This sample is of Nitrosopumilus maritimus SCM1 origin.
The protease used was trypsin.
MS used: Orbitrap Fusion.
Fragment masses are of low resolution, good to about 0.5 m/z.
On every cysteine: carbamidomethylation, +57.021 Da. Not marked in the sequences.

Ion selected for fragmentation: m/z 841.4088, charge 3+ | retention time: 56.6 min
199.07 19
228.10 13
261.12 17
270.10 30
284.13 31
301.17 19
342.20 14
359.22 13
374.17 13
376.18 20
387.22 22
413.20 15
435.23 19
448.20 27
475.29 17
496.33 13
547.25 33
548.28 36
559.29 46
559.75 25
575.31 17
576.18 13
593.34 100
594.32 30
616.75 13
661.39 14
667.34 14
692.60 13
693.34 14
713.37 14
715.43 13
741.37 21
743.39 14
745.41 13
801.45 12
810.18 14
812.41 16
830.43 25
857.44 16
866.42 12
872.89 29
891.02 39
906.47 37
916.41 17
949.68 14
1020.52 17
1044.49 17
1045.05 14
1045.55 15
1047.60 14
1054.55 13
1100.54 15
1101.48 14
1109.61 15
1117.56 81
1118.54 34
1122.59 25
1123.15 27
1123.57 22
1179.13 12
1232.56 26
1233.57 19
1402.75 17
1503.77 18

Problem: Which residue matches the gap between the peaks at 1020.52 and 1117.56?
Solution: Delta = 97.04; match: proline (P) (residue mass 97.05).

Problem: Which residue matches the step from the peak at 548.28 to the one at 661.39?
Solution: Peak-to-peak difference 113.11; matches leucine or isoleucine (L/I), residue mass 113.08.

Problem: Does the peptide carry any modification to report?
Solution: Modifications to report: none.

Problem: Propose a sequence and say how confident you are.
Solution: DTAFLLNMITGLDPNDNTTVDNK (high)

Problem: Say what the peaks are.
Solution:
b(2)-H2O: 199.07
y(2): 261.12
b(3)-H2O: 270.10
y(3)-NH3: 359.22
y(3): 376.18
b(4): 435.23
y(4): 475.29
b(5): 548.28
y(10)(2+) or y(5)-NH3: 559.29
y(11)(2+): 616.75
b(6): 661.39
b(16)-H2O(2+): 857.44
b(16)(2+): 866.42
y(8) or b(8): 906.47
y(9): 1020.52
y(19)(2+): 1044.49
y(10)-NH3: 1100.54
y(10): 1117.56
y(10)+i: 1118.54
b(21)-H2O(2+): 1122.59
y(11): 1232.56
y(11)+i: 1233.57
y(13): 1402.75
y(14): 1503.77

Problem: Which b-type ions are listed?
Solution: b4, b5, b6 and b16.